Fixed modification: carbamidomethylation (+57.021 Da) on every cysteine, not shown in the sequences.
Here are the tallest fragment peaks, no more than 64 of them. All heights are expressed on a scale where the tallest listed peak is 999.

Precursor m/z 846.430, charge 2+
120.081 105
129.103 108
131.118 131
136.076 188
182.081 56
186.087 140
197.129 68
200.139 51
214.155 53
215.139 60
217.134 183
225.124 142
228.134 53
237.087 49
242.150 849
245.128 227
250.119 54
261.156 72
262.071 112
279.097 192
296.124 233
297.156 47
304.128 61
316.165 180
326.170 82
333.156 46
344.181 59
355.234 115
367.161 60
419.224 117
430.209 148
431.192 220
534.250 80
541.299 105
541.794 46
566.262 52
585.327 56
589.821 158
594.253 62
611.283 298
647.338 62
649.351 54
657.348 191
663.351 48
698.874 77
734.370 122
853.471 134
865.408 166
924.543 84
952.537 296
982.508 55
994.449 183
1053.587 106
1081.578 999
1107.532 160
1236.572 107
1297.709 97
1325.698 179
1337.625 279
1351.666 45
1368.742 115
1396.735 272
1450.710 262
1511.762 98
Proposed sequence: IQITELEMSLDSANK
Confidence in the match: 99%
Alternative assignments: none close
Modifications: none
Molecular formula: C71H122N18O27S
Calculated mass: 1690.8448 Da
Intensity explained: 33%
Backbone bonds with an ion: 11 of 14
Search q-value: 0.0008
Protein match: Paramyosin (PSYICH_LOCUS13448, A0A9P0GES1)
Location: 549-563
Measured neutral mass: 1690.845 Da
Peptide ends: one end was not made by the enzyme
What each peak is: b2 at 242.150, y12 at 1337.625, y13 at 1450.710, y9 at 994.449, y8 at 865.408, y10 at 1107.532, b2-NH3 at 225.124, y7 at 734.370, y4 at 419.224, b3 at 355.234, y1-H2O at 129.103, y11 at 1236.572, int ITE-H2O at 326.170, y5 at 534.250, y2 at 261.156, y6 at 647.338, int ITE at 344.181, b5 at 585.327, a2 at 214.155

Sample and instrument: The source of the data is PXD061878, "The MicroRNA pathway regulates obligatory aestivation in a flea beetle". Organism: Psylliodes chrysocephalus. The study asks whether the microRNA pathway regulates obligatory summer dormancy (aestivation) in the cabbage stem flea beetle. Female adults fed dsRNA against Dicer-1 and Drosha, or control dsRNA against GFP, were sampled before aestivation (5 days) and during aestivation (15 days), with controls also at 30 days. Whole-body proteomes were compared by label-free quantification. Sample conditions: material: whole body, adult females (pool of 4). Digestion protease: trypsin. Instrument used: Q Exactive. Fragmentation used: HCD.